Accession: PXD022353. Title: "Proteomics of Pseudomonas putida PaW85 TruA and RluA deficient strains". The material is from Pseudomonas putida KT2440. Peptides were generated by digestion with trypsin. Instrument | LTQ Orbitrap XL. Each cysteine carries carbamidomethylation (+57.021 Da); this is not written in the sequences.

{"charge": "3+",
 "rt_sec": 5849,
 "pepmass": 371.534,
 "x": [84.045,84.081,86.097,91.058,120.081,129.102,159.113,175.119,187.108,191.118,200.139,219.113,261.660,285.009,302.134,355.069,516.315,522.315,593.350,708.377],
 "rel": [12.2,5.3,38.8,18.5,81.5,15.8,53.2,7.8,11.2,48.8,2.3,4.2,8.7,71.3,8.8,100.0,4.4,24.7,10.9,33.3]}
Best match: AFSVDAPLHR (very high)
Mods: none
Chemical formula: C50H77N15O14
Calculated mass: 1111.5774 Da
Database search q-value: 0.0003
Protein: 3-methylmercaptopropionyl-CoA dehydrogenase (PP_3554, Q88H11)
Position in protein: 474-483
Measured neutral mass: 1111.580 Da
Stretches of unproven order: A1-F2, S3-V4, P7-H9
Annotation:
- immonium F, 120.081
- int. SV-CO, 159.113
- a2, 191.118
- immonium L/I, 86.097
- y6, 708.377
- y4, 522.315
- int. SV, 187.108
- y5, 593.350
- int. SVD, 302.134
- y4++, 261.660
- y1, 175.119
- b2, 219.113